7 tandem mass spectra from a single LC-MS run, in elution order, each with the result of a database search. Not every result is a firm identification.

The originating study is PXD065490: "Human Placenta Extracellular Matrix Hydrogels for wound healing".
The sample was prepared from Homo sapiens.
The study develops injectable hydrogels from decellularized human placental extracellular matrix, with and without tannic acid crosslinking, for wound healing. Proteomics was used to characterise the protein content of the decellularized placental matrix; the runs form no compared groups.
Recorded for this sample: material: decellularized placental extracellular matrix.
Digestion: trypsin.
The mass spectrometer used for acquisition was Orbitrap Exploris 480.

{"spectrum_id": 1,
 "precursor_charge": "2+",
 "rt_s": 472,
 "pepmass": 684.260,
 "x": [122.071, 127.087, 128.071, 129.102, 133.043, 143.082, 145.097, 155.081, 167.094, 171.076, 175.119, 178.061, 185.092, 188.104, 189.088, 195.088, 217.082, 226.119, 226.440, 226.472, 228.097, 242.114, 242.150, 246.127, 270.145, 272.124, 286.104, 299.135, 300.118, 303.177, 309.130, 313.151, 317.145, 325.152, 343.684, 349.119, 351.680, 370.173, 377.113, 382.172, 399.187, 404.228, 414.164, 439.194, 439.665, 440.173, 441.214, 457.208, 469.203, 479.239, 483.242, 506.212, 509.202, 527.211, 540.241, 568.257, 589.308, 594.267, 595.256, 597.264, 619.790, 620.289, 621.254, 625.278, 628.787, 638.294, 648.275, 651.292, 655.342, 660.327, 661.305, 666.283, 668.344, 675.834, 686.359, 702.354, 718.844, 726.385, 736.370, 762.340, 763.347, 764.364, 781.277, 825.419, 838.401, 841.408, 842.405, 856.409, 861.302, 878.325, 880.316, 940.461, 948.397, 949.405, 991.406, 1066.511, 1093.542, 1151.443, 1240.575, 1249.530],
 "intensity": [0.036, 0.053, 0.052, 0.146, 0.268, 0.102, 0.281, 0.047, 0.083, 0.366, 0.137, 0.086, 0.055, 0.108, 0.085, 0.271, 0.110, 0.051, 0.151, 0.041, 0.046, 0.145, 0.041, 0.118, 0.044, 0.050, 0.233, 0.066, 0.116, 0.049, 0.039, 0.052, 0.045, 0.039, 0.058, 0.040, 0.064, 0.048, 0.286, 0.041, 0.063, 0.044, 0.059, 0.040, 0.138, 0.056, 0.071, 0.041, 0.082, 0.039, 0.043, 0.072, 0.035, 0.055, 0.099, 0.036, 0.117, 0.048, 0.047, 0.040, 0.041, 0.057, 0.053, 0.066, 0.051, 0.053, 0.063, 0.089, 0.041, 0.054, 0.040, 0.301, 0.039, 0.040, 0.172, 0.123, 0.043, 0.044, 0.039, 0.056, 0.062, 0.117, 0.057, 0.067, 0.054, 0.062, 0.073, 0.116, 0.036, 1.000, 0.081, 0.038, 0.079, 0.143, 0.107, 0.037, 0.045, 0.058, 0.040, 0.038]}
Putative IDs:
1. SEC[Carbamidomethyl]LPC[Carbamidomethyl]DC[Carbamidomethyl]NGR 99%
Modified residues: carbamidomethylation on C3, carbamidomethylation on C6 and carbamidomethylation on C8
Monoisotopic mass: 1366.5064 Da
Intensity explained: 26%
Specificity: one end was not made by the enzyme
Interpreted peaks: {"878.325": "y7+", "377.113": "b3+", "133.043": "imm C(cam)", "439.665": "y7++", "175.119": "y1+", "217.082": "b2+", "991.406": "y8+", "189.088": "a2+", "506.212": "y4+", "1151.443": "y9+", "781.277": "y6+", "349.119": "a3+", "861.302": "y7-NH3+"}

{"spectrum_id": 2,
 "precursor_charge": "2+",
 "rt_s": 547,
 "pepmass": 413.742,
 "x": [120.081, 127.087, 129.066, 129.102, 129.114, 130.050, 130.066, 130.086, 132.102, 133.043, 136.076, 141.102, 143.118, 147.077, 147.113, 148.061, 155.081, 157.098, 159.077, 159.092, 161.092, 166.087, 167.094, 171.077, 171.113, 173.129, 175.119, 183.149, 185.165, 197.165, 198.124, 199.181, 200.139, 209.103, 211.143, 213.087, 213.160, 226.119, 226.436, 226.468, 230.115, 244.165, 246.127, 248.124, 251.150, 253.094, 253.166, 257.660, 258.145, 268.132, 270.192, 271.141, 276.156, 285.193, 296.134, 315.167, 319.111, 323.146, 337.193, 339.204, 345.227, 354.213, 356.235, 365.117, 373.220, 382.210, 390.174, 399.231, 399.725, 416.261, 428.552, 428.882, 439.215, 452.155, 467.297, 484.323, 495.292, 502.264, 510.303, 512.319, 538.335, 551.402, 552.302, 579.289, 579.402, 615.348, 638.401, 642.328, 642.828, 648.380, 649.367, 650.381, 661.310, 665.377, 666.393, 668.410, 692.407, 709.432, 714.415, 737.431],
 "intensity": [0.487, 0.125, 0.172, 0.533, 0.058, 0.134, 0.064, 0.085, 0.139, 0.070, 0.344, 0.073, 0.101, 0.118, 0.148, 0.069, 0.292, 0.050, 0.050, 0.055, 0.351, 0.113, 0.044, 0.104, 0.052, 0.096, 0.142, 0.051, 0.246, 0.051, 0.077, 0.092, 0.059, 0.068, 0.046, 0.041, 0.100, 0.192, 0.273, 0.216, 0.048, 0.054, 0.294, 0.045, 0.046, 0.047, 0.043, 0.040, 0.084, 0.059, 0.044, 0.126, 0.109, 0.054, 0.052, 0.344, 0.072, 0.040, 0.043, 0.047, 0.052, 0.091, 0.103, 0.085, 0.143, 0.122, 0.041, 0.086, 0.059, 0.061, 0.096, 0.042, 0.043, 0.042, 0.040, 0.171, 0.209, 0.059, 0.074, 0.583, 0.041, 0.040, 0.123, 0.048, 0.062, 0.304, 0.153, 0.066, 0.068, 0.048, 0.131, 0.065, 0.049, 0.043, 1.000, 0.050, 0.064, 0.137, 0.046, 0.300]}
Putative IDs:
1. KGVNLPGAA 95%
Modified residues: none
Monoisotopic mass: 825.4709 Da
Intensity explained: 33%
Specificity: one end was not made by the enzyme
Interpreted peaks: {"666.393": "b7+", "512.319": "b5+", "161.092": "y2+", "315.167": "y4+", "737.431": "b8+", "495.292": "b5-NH3+", "226.119": "PGA internal", "484.323": "a5+", "638.401": "a7+", "709.432": "a8+", "649.367": "b7-NH3+", "271.141": "GVN internal", "382.210": "b4-NH3+", "399.231": "b4+", "285.193": "b3+", "648.380": "b7-H2O+", "339.204": "LPGA internal"}

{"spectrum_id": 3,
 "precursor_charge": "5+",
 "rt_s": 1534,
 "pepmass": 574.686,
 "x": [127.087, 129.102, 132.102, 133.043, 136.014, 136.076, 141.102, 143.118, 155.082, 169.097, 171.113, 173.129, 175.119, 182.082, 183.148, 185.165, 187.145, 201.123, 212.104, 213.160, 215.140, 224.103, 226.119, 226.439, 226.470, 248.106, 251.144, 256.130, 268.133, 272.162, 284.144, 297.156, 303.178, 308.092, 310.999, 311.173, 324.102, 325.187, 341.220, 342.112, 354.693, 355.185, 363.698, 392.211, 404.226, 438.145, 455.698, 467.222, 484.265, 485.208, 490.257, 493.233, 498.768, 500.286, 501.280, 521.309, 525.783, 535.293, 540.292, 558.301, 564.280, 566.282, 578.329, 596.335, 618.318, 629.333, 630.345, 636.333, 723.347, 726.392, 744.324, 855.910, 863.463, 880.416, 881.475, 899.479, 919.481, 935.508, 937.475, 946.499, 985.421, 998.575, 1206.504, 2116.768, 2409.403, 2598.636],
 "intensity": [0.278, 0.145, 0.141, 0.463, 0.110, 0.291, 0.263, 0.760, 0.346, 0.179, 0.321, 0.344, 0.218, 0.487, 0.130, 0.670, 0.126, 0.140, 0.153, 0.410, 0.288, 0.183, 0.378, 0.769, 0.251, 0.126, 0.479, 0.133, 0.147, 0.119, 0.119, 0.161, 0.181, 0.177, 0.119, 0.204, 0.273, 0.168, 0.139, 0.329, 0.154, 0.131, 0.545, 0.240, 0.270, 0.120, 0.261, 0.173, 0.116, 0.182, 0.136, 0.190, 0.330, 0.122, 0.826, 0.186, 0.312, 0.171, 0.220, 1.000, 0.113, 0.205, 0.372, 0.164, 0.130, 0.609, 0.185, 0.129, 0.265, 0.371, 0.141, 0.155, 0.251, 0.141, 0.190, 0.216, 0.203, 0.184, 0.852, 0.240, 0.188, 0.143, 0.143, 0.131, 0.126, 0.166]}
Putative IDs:
1. GLTGPIGPP[Oxidation]GPAGAP[Oxidation]GDKGESGPSGPAGPTGAR 25%
2. GLTGPIGPP[Oxidation]GPAGAPGDKGESGP[Oxidation]SGPAGPTGAR 10%
3. none of these 65%
The site of the modification is ambiguous.
Interpreted peaks (top candidate): {"558.301": "y6+", "501.280": "y5+", "143.118": "a2+", "629.333": "y7+", "363.698": "y8++", "251.144": "y5++", "226.119": "GPA internal", "578.329": "b7-H2O+", "726.392": "y8+", "171.113": "b2+", "404.226": "y4+", "863.463": "b10+", "392.211": "y9++", "540.292": "y6-H2O+", "175.119": "y1+", "311.173": "b4-H2O+", "521.309": "b6-H2O+", "303.178": "y3+", "325.187": "GPIG internal", "596.335": "b7+", "297.156": "PAGA internal", "855.910": "y19++", "354.693": "y8-H2O++", "256.130": "TGP internal", "355.185": "y8-NH3++", "272.162": "b3+"}

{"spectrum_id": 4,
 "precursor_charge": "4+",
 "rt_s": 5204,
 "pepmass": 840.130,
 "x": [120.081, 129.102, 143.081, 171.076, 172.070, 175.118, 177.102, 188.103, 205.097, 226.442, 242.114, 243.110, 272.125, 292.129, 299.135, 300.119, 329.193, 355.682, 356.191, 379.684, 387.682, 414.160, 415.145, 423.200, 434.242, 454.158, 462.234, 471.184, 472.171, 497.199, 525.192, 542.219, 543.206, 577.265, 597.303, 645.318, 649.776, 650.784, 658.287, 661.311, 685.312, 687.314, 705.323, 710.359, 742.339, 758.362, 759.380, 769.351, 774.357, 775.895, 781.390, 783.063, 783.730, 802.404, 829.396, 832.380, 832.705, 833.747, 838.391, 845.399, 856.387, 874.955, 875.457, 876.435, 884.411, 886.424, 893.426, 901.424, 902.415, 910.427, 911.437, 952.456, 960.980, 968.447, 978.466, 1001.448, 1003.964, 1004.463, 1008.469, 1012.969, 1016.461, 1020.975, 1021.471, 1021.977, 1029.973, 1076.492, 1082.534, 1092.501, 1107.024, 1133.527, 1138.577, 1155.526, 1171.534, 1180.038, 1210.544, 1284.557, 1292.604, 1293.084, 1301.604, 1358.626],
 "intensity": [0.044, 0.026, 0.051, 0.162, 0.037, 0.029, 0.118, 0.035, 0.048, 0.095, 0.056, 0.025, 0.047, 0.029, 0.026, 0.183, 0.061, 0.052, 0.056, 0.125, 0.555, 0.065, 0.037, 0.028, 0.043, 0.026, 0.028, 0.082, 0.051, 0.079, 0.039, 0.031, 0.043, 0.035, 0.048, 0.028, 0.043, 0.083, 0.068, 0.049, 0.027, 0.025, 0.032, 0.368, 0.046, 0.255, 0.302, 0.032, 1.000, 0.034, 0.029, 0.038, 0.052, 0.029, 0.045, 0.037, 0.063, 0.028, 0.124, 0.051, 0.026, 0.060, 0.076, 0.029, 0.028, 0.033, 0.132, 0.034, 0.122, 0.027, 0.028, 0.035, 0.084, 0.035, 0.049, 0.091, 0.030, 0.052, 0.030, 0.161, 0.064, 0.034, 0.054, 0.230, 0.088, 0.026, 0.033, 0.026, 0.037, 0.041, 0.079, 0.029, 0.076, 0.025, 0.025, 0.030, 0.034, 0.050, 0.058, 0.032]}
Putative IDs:
1. GFSGLDGAKGDAGPAGP[Oxidation]KGEP[Oxidation]GSP[Oxidation]GENGAP[Oxidation]GQM[Oxidation]GPR 55%
2. GFSGLDGAKGDAGP[Oxidation]AGPKGEP[Oxidation]GSP[Oxidation]GENGAP[Oxidation]GQM[Oxidation]GPR 15%
3. none of these 30%
The site of the modification is ambiguous.
Interpreted peaks (top candidate): {"774.357": "y7+", "387.682": "y7++", "710.359": "y7-CH4SO+", "1021.977": "b23++", "300.119": "GEP[Oxidation] internal", "171.076": "GP[Oxidation] internal", "1012.969": "b23-H2O++", "893.426": "b20++", "838.391": "b28+++", "902.415": "y9+", "177.102": "a2+", "471.184": "P[Oxidation]GENG internal", "1171.534": "b26++", "658.287": "y13++", "414.160": "P[Oxidation]GEN internal", "1016.461": "y10+", "329.193": "y3+", "1301.604": "b15+", "242.114": "AGP[Oxidation] internal", "355.682": "y7-CH4SO++", "143.081": "GP[Oxidation]-CO internal", "845.399": "y8+", "661.311": "y6+", "978.466": "b22++", "205.097": "b2+", "742.339": "y23+++", "120.081": "imm F", "649.776": "y13-NH3++", "434.242": "a5+", "1133.527": "b13+", "172.070": "NG internal", "1107.024": "b25++", "577.265": "b6+", "952.456": "y10-CH4SO+", "1292.604": "b29++", "705.323": "b8+", "1358.626": "b16+", "542.219": "P[Oxidation]GENGA internal", "175.118": "y1+", "292.129": "b3+", "884.411": "b20-H2O++", "423.200": "y8++", "462.234": "b5+", "299.135": "P[Oxidation]GQ internal", "1076.492": "b12+", "243.110": "NGA internal", "687.314": "b8-H2O+"}

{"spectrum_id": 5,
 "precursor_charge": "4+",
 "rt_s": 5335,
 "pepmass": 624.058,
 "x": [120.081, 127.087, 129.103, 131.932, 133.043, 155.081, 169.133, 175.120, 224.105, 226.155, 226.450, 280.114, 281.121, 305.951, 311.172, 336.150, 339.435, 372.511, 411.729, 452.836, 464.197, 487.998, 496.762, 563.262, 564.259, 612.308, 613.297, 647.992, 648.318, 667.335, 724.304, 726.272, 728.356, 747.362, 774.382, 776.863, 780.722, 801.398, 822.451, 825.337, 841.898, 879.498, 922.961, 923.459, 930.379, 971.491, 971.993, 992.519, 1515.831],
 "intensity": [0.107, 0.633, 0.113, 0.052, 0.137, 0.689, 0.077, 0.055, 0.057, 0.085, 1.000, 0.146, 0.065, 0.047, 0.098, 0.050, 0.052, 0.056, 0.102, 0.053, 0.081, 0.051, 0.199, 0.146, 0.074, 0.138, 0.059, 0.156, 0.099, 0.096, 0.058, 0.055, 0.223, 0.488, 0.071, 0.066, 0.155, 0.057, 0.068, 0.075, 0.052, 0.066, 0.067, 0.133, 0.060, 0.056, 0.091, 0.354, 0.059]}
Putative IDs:
1. GPVGPSGPP[Oxidation]GKDGTSGHP[Oxidation]GPIGP[Oxidation]P[Oxidation]GPR 15%
2. GPVGPSGPP[Oxidation]GKDGTSGHP[Oxidation]GPIGPP[Oxidation]GP[Oxidation]R 15%
3. none of these 70%
The site of the modification is ambiguous.
Interpreted peaks (top candidate): {"155.081": "b2+", "127.087": "a2+", "747.362": "y24+++", "992.519": "y10+", "728.356": "y23+++", "496.762": "y10++", "647.992": "y20+++", "612.308": "y6+", "923.459": "y19++ M+1", "411.729": "y8++", "311.172": "b4+", "971.993": "y20++ M+1", "226.155": "a3+", "822.451": "y8+", "922.961": "y19++", "801.398": "b10-H2O+", "971.491": "y20++", "175.120": "y1+"}

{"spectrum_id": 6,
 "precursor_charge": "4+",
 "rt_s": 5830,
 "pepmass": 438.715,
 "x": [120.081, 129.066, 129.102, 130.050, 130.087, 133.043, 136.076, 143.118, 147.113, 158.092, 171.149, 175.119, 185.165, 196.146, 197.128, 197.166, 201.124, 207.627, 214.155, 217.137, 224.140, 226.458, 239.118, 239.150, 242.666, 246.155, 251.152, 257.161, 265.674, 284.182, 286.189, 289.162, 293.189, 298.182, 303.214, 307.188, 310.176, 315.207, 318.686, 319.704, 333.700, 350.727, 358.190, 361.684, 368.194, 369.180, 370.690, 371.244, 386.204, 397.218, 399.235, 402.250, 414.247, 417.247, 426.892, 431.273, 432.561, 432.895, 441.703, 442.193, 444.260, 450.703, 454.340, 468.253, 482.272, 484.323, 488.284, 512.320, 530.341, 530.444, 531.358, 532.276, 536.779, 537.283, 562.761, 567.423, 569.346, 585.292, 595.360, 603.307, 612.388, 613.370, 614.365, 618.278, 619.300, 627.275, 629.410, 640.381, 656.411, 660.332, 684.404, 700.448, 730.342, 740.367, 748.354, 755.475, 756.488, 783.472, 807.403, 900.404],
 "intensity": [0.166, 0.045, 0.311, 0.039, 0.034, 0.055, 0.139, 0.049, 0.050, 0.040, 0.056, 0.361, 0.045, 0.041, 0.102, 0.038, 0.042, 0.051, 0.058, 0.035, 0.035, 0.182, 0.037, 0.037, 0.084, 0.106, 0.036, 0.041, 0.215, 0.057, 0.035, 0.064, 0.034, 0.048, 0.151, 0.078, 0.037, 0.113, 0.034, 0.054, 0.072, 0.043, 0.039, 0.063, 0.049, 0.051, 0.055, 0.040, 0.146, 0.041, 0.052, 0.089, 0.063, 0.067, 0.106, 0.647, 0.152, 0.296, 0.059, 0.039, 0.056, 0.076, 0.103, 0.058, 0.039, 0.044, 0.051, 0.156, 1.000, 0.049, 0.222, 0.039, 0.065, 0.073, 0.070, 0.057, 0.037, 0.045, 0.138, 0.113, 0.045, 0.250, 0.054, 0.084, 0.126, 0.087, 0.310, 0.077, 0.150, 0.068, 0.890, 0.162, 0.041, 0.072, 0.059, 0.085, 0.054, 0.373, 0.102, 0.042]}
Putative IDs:
1. KQELEE[Dehydrated]IC[Carbamidomethyl]HDLEAR 80%
2. KQELE[Dehydrated]EIC[Carbamidomethyl]HDLEAR 5%
3. none of these 15%
The site of the modification is ambiguous.
Interpreted peaks (top candidate): {"175.119": "y1+", "120.081": "b2-H2O++", "386.204": "b3+", "603.307": "y5+", "246.155": "y2+", "627.275": "y10++", "618.278": "y10-H2O++", "450.703": "y7++", "740.367": "y6+", "562.761": "y9++", "361.684": "y6-H2O++", "748.354": "y12++", "441.703": "y7-H2O++", "370.690": "y6++", "133.043": "imm C(cam)", "488.284": "y4+", "369.180": "b3-NH3+", "368.194": "b3-H2O+", "585.292": "y5-H2O+", "900.404": "y7+", "257.161": "b2+", "158.092": "y1-NH3+", "442.193": "y7-NH3++", "239.150": "b2-H2O+"}

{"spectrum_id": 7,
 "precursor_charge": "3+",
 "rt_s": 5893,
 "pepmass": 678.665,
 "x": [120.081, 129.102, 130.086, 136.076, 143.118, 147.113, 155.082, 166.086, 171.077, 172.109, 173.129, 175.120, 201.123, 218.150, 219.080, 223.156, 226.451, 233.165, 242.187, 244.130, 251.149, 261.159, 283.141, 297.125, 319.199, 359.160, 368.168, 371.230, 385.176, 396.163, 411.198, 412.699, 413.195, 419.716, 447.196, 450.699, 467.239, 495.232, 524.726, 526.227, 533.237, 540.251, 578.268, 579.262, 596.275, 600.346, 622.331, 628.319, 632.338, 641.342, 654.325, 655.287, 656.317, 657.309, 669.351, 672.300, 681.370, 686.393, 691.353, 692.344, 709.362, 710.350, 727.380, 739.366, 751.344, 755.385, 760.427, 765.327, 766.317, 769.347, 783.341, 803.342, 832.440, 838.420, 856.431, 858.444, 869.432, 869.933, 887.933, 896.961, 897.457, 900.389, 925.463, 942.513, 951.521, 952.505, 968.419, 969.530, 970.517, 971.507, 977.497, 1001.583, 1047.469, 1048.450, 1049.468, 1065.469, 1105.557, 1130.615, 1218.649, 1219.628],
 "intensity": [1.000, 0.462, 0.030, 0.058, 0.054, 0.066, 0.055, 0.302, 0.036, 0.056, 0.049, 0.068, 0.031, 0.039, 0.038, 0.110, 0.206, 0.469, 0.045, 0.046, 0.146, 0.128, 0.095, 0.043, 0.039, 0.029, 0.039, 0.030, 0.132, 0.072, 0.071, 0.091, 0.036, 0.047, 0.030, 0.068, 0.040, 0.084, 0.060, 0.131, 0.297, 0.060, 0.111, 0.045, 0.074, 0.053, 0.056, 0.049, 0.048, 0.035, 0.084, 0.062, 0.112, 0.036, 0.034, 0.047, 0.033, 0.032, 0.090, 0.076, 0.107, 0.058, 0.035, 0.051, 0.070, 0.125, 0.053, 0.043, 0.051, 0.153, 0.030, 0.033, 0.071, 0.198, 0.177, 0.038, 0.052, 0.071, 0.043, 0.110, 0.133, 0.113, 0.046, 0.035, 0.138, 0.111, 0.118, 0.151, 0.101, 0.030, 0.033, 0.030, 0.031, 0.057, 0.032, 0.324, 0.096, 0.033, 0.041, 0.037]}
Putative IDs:
1. FLSNGHVTIPGQQDKDMF 99%
Modified residues: none
Monoisotopic mass: 2032.9677 Da
Intensity explained: 54%
Specificity: one end was not made by the enzyme
Interpreted peaks: {"120.081": "imm F", "233.165": "a2+", "1065.469": "y9+", "166.086": "y1+", "533.237": "y9++", "838.420": "b8-H2O+", "856.431": "b8+", "969.530": "b9+", "951.521": "b9-H2O+", "526.227": "PGQQD internal", "261.159": "b2+", "755.385": "b7+", "968.419": "y8+", "656.317": "b6+", "952.505": "b9-NH3+", "283.141": "PGQ internal", "654.325": "PGQQDK internal", "396.163": "SNGH internal", "869.933": "b16++ M+1", "411.198": "PGQQ internal", "655.287": "y5+", "540.251": "y4+", "524.726": "y9-NH3++", "1048.450": "y9-NH3+", "155.082": "PG internal", "869.432": "b16++", "739.366": "b14-NH3++", "766.317": "y6-NH3+", "628.319": "a6+", "173.129": "LS-CO internal", "419.716": "b8-H2O++", "244.130": "DK internal", "297.125": "y2+", "765.327": "y6-H2O+", "201.123": "LS internal", "1047.469": "y9-H2O+", "783.341": "y6+", "447.196": "y7-H2O++", "359.160": "DKD internal"}